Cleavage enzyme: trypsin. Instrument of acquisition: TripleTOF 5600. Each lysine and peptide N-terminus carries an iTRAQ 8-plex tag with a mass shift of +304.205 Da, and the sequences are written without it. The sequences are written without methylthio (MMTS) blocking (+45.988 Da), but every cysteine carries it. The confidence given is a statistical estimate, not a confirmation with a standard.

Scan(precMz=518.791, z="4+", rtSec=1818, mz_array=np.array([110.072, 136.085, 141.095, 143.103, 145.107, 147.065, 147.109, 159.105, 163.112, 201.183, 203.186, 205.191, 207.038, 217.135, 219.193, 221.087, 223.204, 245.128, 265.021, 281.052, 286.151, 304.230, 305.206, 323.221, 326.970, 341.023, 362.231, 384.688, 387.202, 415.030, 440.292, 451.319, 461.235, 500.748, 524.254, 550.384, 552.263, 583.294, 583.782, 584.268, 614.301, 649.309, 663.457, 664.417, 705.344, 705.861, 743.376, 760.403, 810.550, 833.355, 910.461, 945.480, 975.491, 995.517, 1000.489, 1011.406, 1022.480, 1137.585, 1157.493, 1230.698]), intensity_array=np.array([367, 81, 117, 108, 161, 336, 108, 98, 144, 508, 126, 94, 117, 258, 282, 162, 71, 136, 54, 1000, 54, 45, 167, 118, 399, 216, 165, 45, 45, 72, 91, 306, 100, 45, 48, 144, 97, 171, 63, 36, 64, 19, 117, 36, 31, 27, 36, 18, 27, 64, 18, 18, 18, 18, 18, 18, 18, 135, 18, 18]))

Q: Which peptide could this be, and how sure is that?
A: GHDEREHPFLVK - confident

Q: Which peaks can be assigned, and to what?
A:
110.072  immonium H
362.231  b1
451.319  y1
550.384  y2
583.294  b7++
705.344  b9++
743.376  b4
810.550  y4

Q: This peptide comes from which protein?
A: DNA-dependent protein kinase catalytic subunit (PRKDC, P78527), residues 3742 to 3753.

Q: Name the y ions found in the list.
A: y1, y2 and y4.